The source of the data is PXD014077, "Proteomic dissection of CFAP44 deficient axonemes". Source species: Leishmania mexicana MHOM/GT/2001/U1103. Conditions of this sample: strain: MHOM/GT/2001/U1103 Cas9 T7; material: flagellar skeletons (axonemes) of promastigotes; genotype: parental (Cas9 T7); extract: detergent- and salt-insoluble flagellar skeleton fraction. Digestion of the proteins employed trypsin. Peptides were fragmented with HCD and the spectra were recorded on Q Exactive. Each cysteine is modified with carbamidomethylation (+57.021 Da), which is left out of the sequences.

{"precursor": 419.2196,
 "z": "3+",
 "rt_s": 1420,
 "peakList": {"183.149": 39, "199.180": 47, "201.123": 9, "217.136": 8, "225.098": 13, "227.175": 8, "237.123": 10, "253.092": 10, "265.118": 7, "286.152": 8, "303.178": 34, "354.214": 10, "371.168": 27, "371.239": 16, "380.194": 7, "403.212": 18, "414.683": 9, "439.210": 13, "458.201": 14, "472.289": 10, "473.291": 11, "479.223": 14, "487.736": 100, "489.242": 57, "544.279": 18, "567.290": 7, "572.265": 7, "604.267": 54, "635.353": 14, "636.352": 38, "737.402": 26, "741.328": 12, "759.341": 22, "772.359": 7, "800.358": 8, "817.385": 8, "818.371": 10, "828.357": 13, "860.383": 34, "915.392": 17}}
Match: APLPTGCRPMR
Estimated confidence: highly likely
Elemental formula: C52H90N18O14S2
Error: +3.5 ppm
Cleavages seen: 4 of 10
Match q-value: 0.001
Residues the ladder does not order: A1-P2, T5-R8, P9-R11
What each peak is: 403.212 -> y3, 439.210 -> y7++, 487.736 -> y8++, 544.279 -> y9++, 759.341 -> y6-NH3, 860.383 -> y7-NH3, 479.223 -> y8-NH3++, 572.265 -> internal-PTGCR
Probably co-isolated: LLLSSHDGEQR, 3+, precursor 418.89. Ions: 227.175 -> b2, 303.178 -> y2, 489.242 -> y4, 604.267 -> y5, 741.328 -> y6, 828.357 -> y7, 915.392 -> y8